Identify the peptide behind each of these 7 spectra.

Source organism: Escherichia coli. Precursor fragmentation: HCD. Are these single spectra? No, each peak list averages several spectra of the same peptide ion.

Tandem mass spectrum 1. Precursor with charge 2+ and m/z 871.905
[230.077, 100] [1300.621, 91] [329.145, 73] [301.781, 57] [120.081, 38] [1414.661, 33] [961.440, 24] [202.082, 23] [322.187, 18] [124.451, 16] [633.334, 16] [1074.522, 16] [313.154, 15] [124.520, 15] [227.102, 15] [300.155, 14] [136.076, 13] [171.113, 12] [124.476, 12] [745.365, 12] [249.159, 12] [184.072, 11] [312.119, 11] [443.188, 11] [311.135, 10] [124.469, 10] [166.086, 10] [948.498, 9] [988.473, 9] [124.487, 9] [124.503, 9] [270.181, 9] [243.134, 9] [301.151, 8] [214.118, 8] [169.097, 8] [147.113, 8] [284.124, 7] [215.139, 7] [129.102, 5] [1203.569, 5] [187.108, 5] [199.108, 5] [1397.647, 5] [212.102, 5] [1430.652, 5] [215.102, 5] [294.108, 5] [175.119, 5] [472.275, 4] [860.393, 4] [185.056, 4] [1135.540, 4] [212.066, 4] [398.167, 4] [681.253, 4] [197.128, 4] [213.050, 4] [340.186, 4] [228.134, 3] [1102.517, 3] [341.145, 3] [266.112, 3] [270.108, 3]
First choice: NDVNPEITDRFEFF
Confidence: 0.99
Theoretical neutral mass: 1741.7948 Da
Matched intensity: 64%
Order taken from the database: N1-D2, R10-E12
Assignments:
imm F 120.081
y1 166.086
DV-CO internal 187.108
IT-H2O internal 197.128
PE-CO internal 199.108
a2 202.082
b2-H2O 212.066
NP internal 212.102
b2-NH3 213.050
VN internal 214.118
DV internal 215.102
IT internal 215.139
PE internal 227.102
b2 230.077
EI internal 243.134
a3 301.151
b3-H2O 311.135
b3-NH3 312.119
y2 313.154
b3 329.145
PEI internal 340.186
NPE internal 341.145
b4 443.188
y5 745.365
y6 860.393
y7 961.440
y8 1074.522
y9 1203.569
y10 1300.621
y11-NH3 1397.647
y11 1414.661
b12 1430.652

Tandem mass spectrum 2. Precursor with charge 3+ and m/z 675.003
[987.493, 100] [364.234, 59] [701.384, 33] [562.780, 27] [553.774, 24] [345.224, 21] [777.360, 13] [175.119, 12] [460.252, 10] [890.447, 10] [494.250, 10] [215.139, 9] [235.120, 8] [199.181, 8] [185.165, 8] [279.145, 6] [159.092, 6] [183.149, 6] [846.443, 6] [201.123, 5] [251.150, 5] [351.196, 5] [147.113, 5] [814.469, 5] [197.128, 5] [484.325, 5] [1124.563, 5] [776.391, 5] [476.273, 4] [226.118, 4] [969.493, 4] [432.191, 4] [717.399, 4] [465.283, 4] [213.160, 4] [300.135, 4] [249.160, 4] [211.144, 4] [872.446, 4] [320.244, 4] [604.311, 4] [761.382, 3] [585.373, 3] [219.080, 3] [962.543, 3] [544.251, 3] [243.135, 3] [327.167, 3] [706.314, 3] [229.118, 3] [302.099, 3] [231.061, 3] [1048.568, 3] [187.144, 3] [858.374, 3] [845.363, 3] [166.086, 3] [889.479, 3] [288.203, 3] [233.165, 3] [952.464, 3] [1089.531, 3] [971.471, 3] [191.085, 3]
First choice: MSVNPGFGGQSFIPQTLDK
Confidence: 0.90
Theoretical neutral mass: 2021.9881 Da
Matched intensity: 13%
Order taken from the database: M1-S2, V3-N4, P5-Q10, S11-F12, P14-Q15, T16-D18
Assignments:
y1 147.113
a2 191.085
b2 219.080
b3-H2O 300.135
y6 2+ 351.196
b4 432.191
y4 476.273
y6 701.384
y7 814.469
y9 1048.568

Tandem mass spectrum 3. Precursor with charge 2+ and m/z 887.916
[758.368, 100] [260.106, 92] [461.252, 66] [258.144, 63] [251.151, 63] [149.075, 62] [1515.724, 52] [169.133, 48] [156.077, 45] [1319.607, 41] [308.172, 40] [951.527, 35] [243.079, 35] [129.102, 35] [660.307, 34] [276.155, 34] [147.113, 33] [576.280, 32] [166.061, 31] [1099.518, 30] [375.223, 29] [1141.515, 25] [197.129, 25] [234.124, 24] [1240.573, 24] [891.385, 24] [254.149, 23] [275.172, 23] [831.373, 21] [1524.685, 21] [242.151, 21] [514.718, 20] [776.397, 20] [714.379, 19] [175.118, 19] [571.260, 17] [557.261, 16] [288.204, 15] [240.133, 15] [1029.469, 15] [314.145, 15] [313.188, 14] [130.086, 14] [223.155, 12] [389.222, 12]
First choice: MQPVGYAHDC(+57.02)QLVEK
Confidence: 0.99
Theoretical neutral mass: 1773.8178 Da
Matched intensity: 44%
Order taken from the database: M1-Q2, P3-V4, G5-Y6, A7-D9, C10-L12
Assignments:
y1-H2O 129.102
y1-NH3 130.086
y1 147.113
b2-NH3 243.079
PVG internal 254.149
y2-H2O 258.144
b2 260.106
y2 276.155
y3 375.223
y11 2+ 660.307
y13 2+ 758.368
y6 776.397
y9 1099.518
y11 1319.607
y13 1515.724

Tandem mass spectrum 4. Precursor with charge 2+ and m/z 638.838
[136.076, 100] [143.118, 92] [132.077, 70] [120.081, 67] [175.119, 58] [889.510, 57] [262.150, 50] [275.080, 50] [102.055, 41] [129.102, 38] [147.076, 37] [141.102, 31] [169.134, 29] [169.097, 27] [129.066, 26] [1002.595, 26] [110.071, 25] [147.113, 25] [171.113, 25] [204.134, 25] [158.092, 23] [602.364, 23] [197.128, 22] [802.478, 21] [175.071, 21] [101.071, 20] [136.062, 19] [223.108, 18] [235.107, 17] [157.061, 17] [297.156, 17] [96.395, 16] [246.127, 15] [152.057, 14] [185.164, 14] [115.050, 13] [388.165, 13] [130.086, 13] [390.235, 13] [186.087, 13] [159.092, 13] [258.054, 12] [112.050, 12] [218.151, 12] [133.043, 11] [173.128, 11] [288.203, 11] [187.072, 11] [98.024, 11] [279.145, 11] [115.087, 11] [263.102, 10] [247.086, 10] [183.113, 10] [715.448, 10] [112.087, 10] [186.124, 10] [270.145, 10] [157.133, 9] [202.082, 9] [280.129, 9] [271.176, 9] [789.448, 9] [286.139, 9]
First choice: NC(+57.02)LSSISNILR
Confidence: 0.99
Theoretical neutral mass: 1275.6605 Da
Matched intensity: 23%
Order taken from the database: N1-C2, S7-I9
Assignments:
imm R-NH3 112.087
imm C(cam) 133.043
y1-NH3 158.092
y1 175.119
a2 247.086
b2-NH3 258.054
y2-NH3 271.176
b2 275.080
y2 288.203
b3 388.165
y5 602.364
y6 715.448
y7 802.478
y8 889.510
y9 1002.595

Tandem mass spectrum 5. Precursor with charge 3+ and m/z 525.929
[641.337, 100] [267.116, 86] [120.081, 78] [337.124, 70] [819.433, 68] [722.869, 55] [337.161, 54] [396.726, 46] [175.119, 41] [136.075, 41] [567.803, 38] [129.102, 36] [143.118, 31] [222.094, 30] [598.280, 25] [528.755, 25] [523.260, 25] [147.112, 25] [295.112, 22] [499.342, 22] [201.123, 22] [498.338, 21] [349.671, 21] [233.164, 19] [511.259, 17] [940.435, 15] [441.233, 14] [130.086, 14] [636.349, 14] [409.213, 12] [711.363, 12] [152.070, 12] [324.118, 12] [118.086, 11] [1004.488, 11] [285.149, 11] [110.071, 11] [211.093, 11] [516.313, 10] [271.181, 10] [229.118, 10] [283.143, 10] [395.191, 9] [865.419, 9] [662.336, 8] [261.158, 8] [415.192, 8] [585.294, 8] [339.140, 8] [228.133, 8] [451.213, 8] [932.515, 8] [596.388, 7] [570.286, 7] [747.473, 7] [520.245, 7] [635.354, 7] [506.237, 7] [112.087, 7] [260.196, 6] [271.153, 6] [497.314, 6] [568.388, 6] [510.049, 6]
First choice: MYFLNDLNFSRR
Confidence: 0.99
Theoretical neutral mass: 1574.7664 Da
Matched intensity: 45%
Order taken from the database: N5-D6, L7-R11
Assignments:
imm R-NH3 112.087
imm F 120.081
imm Y 136.075
y1 175.119
DL-CO internal 201.123
LN internal 228.133
DL internal 229.118
FL-CO internal 233.164
FL internal 261.158
a2 267.116
b2 295.112
y6 2+ 396.726
y8 2+ 511.259
y9 2+ 567.803
y10 2+ 641.337
y5-NH3 662.336
y11 2+ 722.869
y8-NH3 1004.488

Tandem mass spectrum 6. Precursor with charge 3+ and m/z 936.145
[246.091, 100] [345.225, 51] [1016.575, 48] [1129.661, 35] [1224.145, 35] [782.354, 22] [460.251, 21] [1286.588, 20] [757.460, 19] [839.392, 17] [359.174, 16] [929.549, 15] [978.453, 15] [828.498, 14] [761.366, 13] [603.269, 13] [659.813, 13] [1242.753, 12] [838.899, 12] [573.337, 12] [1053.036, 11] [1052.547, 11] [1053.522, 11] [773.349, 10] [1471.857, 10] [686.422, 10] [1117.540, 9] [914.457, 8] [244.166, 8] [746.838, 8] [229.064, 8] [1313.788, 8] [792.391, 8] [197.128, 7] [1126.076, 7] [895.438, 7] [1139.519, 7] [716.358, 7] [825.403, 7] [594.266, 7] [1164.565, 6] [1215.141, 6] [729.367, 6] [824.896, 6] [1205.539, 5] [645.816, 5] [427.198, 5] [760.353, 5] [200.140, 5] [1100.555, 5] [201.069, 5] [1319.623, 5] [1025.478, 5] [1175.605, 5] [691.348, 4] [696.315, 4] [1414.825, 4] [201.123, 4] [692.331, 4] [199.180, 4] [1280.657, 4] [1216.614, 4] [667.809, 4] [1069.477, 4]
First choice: MN(+0.98)IPVFHDDQHGTAIISTAAILN(+0.98)GLR
Confidence: 0.99
Theoretical neutral mass: 2805.4120 Da
Matched intensity: 50%
Order taken from the database: M1-I3, H7-H11, G24-R26
Assignments:
PV internal 197.128
IS internal 201.123
b2-H2O 229.064
y3 345.225
y4 460.251
y5 573.337
y6 686.422
y7 757.460
y8 828.498
b15 2+ 839.392
y9 929.549
y10 1016.575
b19 2+ 1025.478
y20 2+ 1052.547
y20 2+ isotope 1053.036
y20 2+ 2nd isotope 1053.522
b21 2+ 1117.540
y21 2+ 1126.076
y11 1129.661
y22 2+ 1175.605
y23-H2O 2+ 1215.141
y23 2+ 1224.145
y12 1242.753
y13 1313.788
y14 1414.825
y15 1471.857

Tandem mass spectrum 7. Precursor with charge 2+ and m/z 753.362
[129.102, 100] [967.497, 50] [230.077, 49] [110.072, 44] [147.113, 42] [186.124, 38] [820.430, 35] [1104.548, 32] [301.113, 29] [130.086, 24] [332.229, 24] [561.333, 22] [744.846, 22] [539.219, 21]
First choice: NDATHFC(+57.02)VTQGKK
Confidence: 0.99
Theoretical neutral mass: 1504.7093 Da
Matched intensity: 100%
Order taken from the database: N1-D2, C7-V8, T9-Q10, G11-K12
Assignments:
imm H 110.072
y1-H2O 129.102
y1-NH3 130.086
y1 147.113
GK internal 186.124
b2 230.077
b3 301.113
y3 332.229
b5 539.219
y5 561.333
prec-NH3 2+ 744.846
y7 820.430
y8 967.497
y9 1104.548